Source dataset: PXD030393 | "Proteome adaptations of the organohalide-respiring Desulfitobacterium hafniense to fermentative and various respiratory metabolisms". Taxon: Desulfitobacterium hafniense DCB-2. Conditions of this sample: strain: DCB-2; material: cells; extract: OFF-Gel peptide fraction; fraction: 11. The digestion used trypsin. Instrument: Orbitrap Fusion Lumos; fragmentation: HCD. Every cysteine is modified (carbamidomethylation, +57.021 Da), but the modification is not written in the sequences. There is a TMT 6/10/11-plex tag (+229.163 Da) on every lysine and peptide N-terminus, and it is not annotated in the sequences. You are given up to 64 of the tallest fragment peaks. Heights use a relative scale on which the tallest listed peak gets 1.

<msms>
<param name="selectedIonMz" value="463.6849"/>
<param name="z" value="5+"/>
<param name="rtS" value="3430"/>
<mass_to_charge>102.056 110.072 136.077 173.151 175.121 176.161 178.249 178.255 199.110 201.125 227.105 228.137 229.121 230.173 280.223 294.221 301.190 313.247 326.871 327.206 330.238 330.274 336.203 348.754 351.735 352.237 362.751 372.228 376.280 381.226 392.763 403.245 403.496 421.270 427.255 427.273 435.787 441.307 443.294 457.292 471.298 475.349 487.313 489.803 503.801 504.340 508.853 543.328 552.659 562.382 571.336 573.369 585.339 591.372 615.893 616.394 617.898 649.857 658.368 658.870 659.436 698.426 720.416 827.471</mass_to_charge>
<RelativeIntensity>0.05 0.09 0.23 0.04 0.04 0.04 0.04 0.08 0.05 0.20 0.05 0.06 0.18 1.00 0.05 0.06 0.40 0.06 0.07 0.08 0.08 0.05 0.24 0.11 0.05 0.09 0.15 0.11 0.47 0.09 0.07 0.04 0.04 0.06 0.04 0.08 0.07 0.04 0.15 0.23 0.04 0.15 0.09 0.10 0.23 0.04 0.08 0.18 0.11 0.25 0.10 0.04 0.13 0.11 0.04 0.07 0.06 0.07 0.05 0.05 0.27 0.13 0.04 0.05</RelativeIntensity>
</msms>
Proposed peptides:
* KHEH[+15.9949]YEKPSVK [0.90]
Theoretical neutral mass: 2313.3616 Da; Precursor error: +11.4 ppm; Share of listed intensity explained: 49%; Cleavages seen: 10 of 10; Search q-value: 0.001; Protein: Small ribosomal subunit protein bS21 (rpsU, B8FUM7); Residues: 34-44
Interpreted peaks: [(376.280, "y1"), (475.349, "y2"), (562.382, "y3"), (659.436, "y4"), (508.853, "y5(2+)"), (573.369, "y6(2+)"), (294.221, "b1(2+)"), (362.751, "b2(2+)"), (427.273, "b3(2+)"), (503.801, "b4(2+)"), (336.203, "b4(3+)"), (585.339, "b5(2+)"), (649.857, "b6(2+)"), (552.659, "b7(3+)"), (102.056, "imm E"), (110.072, "imm H"), (136.077, "imm Y"), (230.173, "cleaved tag")]